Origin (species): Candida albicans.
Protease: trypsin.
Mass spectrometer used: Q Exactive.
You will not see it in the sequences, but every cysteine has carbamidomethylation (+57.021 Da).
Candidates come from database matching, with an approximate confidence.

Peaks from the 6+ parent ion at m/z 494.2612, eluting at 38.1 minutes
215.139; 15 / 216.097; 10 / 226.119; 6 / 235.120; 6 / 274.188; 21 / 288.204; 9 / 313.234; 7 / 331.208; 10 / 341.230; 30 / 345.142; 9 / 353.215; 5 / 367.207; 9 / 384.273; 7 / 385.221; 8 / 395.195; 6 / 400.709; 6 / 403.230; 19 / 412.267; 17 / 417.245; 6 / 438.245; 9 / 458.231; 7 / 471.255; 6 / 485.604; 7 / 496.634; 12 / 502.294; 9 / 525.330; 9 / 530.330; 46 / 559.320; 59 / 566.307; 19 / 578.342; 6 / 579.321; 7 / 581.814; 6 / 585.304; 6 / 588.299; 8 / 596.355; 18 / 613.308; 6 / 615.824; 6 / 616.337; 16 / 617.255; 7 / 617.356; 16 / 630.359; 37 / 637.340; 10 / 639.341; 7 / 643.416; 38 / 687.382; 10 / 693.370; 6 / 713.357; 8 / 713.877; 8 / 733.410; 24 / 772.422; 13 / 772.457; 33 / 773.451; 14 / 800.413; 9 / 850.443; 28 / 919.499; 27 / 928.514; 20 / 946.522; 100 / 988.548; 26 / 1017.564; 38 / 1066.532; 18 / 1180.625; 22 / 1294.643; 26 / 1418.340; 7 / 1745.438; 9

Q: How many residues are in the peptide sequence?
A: Length: 27 residues.

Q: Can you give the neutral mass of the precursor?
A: Taking the proton mass 1.00728 off the m/z and then multiplying by 6 gives 2959.524 Da.

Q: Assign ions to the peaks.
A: 438.245 (y4), 693.370 (y7 +PSA), 946.522 (y9 +PR), 1017.564 (y10 +A), 1180.625 (y11 +Y), 713.357 (y14²⁺ +SGT), 850.443 (y23³⁺), 341.230 (b3 +RLA), 412.267 (b4 +A), 596.355 (b6 +PS), 733.410 (b7 +H), 367.207 (b7²⁺), 919.499 (b8 +W), 1066.532 (b9 +M[Oxidation]), 1294.643 (b11 +LD), 928.514 (y9-H2O), 581.814 (y11-H2O²⁺), 578.342 (b6-H2O), 579.321 (b6-NH3), 313.234 (a3), 384.273 (a4), 216.097 (int(SAG)), 226.119 (int(AGP)), 235.120 (int(PH)), 566.307 (int(PRPSAG))

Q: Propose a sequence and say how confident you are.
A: RLAAPSHWM[Oxidation]LDKLSGTYAPRPSAGPHK [0.99]

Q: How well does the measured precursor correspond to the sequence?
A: We calculate m/z 494.2613, so the error is -0.1 ppm.

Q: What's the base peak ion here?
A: m/z 946.522 is assigned as y9, that is, the last 9 residues (PRPSAGPHK), charge 1+.